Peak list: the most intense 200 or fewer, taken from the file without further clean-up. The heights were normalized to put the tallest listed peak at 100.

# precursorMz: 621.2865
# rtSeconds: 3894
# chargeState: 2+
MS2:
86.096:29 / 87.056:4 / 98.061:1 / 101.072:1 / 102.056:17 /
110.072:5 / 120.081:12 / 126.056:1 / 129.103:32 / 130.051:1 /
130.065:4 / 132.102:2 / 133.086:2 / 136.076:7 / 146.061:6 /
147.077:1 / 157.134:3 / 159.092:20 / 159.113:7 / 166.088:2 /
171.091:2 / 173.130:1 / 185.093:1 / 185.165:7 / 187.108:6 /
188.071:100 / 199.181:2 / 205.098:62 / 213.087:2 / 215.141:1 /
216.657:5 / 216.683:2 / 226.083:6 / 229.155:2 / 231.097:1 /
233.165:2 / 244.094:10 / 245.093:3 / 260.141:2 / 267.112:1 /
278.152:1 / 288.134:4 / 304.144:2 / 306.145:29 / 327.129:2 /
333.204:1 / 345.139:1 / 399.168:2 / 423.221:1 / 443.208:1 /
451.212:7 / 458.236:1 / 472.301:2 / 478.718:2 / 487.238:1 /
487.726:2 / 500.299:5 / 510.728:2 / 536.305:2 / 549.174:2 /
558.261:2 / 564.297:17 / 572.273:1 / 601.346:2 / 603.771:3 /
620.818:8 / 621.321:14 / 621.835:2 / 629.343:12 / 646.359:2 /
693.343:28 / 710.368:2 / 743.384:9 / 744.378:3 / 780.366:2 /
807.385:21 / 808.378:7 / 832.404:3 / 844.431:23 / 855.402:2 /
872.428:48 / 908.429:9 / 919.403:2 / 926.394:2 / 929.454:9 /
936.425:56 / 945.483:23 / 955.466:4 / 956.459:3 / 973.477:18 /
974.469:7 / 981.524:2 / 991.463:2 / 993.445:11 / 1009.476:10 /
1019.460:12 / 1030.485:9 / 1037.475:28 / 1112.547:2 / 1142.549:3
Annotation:
m/z 205.098: y1 +W
m/z 306.145: y2 +T
m/z 304.144: b2 +RM(+15.99)
m/z 451.212: b3 +F
m/z 564.297: b4 +L
m/z 693.343: b5 +E
m/z 807.385: b6 +N
m/z 936.425: b7 +E
m/z 1037.475: b8 +T
m/z 288.134: y2-H2O
m/z 500.299: b4-CH4SO
m/z 629.343: b5-CH4SO
m/z 743.384: b6-CH4SO
m/z 872.428: b7-CH4SO
m/z 919.403: b7-NH3
m/z 973.477: b8-CH4SO
m/z 1019.460: b8-H2O
m/z 510.728: b8-NH3(2+)
m/z 423.221: a3
m/z 536.305: a4
m/z 908.429: a7
m/z 1009.476: a8
m/z 327.129: internal NET-H2O
m/z 345.139: internal NET
m/z 86.096: imm L/I
m/z 87.056: imm N
m/z 102.056: imm E
m/z 120.081: imm F
m/z 159.092: imm W
Proposed peptide: RM(+15.99)FLENETW 99%
Mods: oxidation on M2
Calculated monoisotopic mass: 1240.5547 Da
Precursor mass error: +3.0 ppm
Share of listed intensity explained: 54%
Protein: Syndetin (VPS50, Q96JG6)
Protein positions: 461-469
Precursor neutral mass: 1240.558 Da
Residues the ladder does not order: R1-M2

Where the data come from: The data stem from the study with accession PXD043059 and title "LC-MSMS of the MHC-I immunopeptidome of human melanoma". The specimen is from Homo sapiens. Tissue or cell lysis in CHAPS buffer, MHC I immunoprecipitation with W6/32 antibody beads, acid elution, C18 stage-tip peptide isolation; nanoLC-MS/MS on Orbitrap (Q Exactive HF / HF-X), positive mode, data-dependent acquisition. Conditions of this sample: extract: MHC class I immunoprecipitated peptides. Enzyme: none (no digestion step).